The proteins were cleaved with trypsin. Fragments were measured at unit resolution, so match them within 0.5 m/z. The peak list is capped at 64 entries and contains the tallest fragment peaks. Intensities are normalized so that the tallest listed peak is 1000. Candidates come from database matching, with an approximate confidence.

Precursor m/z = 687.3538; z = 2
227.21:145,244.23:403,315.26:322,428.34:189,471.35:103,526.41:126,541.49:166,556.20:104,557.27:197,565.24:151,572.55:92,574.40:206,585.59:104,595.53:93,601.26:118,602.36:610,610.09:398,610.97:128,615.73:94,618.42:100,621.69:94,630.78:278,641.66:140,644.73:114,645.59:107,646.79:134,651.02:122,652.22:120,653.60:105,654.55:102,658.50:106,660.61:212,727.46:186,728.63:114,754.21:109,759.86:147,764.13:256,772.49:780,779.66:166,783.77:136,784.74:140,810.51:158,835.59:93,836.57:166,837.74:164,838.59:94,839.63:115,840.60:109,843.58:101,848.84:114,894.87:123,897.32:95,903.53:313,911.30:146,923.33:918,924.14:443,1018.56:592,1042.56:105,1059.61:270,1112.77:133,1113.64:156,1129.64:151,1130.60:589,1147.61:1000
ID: unassigned